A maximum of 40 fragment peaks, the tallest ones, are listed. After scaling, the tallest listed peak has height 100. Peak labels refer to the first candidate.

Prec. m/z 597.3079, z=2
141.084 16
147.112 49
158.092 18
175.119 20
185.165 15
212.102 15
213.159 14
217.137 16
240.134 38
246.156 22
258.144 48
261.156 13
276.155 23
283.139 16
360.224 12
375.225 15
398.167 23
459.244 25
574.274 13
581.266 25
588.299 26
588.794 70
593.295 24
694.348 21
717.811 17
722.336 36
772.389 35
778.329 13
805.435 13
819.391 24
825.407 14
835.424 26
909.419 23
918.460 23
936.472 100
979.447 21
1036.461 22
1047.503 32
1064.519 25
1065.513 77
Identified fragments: {"147.112": "y(1)", "276.155": "y(2)", "375.225": "y(3)", "593.295": "y(5)", "722.336": "y(6)", "835.424": "y(7)", "936.472": "y(8)", "1065.513": "y(9)", "258.144": "b(2)", "819.391": "b(7)", "918.460": "b(8)", "1047.503": "b(9)", "240.134": "b(2)-H2O", "588.299": "precursor-H2O++", "588.794": "precursor-NH3++"}
Candidate peptides:
1. KETLESMVEK (secure)
Elemental formula: C50H88N12O19S
Mass error: +0.3 ppm
Share of listed intensity explained: 57%
Bond coverage: 8 of 9
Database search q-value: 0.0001
Residues the ladder does not order: S6-M7

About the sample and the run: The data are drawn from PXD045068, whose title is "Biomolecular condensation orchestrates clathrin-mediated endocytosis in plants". The specimen is from Arabidopsis thaliana. PSB-D Arabidopsis cell suspension cultures expressing AtEH1-linker-TurboID; biotinylated proteins streptavidin-enriched and digested; LC-MS/MS on Q Exactive; Mascot search; enrichment scored against unrelated-bait TurboID datasets. Sample details: strain: PSB-D; material: cell suspension culture. The protease here was trypsin. The instrument was Q Exactive.